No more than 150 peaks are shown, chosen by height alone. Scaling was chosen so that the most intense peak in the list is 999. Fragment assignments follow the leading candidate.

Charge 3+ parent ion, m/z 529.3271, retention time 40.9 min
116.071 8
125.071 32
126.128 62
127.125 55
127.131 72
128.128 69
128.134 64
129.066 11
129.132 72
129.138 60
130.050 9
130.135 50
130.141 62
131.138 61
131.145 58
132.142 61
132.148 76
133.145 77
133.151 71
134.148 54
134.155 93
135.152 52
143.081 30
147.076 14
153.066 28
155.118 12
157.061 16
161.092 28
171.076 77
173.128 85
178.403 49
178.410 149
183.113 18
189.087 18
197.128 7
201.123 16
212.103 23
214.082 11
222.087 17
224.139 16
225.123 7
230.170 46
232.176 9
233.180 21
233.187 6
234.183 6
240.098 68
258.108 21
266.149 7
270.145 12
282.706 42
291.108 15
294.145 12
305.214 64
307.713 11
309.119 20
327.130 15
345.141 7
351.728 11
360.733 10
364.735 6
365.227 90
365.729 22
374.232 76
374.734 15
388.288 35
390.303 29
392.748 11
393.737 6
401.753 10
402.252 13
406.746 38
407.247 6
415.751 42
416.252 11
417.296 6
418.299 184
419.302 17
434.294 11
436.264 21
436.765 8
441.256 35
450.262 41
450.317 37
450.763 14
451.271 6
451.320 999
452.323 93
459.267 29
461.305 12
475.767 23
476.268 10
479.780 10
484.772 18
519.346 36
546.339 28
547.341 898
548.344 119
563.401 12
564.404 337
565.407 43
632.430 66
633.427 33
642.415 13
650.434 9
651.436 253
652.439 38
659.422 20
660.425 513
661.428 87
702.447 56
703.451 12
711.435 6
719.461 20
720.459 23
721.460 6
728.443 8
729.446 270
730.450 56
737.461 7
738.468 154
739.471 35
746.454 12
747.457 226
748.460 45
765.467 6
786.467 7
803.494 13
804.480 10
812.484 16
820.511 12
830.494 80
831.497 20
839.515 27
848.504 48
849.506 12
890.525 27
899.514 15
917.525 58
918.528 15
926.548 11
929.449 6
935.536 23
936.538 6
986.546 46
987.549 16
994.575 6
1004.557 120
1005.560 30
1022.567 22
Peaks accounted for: [(451.320, "y1 +K[+304.2071]"), (564.404, "y2 +L"), (282.706, "y2^2+"), (651.436, "y3 +S"), (738.468, "y4 +S"), (839.515, "y5 +T"), (926.548, "y6 +S"), (418.299, "b1 +[+304.2071]-L"), (547.341, "b2 +E"), (660.425, "b3 +I"), (747.457, "b4 +S"), (848.504, "b5 +T"), (935.536, "b6 +S"), (1022.567, "b7 +S"), (434.294, "y1-NH3"), (633.427, "y3-H2O"), (720.459, "y4-H2O"), (360.733, "y4-H2O^2+"), (642.415, "b3-H2O"), (729.446, "b4-H2O"), (830.494, "b5-H2O"), (917.525, "b6-H2O"), (1004.557, "b7-H2O"), (390.303, "a1"), (519.346, "a2"), (632.430, "a3"), (719.461, "a4"), (820.511, "a5"), (994.575, "a7"), (161.092, "internal ST-CO"), (171.076, "internal ST-H2O"), (173.128, "internal IS-CO"), (183.113, "internal IS-H2O"), (189.087, "internal ST"), (201.123, "internal IS"), (305.214, "whole tag"), (126.128, "reporter ion"), (127.125, "reporter ion"), (127.131, "reporter ion"), (128.128, "reporter ion"), (128.134, "reporter ion"), (129.132, "reporter ion"), (129.138, "reporter ion"), (130.135, "reporter ion"), (130.141, "reporter ion"), (131.138, "reporter ion"), (131.145, "reporter ion"), (132.142, "reporter ion"), (132.148, "reporter ion"), (133.145, "reporter ion"), (133.151, "reporter ion"), (134.148, "reporter ion"), (134.155, "reporter ion"), (135.152, "reporter ion"), (419.302, "b1 13C"), (452.323, "y1 13C"), (548.344, "b2 13C"), (565.407, "y2 13C"), (652.439, "y3 13C"), (661.428, "b3 13C"), (721.460, "y4-H2O 13C"), (730.450, "b4-H2O 13C"), (739.471, "y4 13C"), (748.460, "b4 13C"), (831.497, "b5-H2O 13C"), (849.506, "b5 13C"), (918.528, "b6-H2O 13C"), (936.538, "b6 13C"), (1005.560, "b7-H2O 13C")]
Candidates, best first:
* [+304.2071]-LEISTSSLK[+304.2071]: 99%
Molecular formula: C58[13C]14H126N12[15N]4O22; Precursor error: +0.7 ppm; Share of listed intensity explained: 80%; Bonds covered: 8 of 8; Source protein: Aftiphilin (AFTPH, Q6ULP2); Protein positions: 860-868; Residues the ladder does not order: none

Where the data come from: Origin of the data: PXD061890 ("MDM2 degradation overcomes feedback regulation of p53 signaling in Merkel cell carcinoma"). The specimen is from Homo sapiens. Cleaved with trypsin. Mass spectrometer: Orbitrap Fusion Lumos. Fragmentation method: HCD.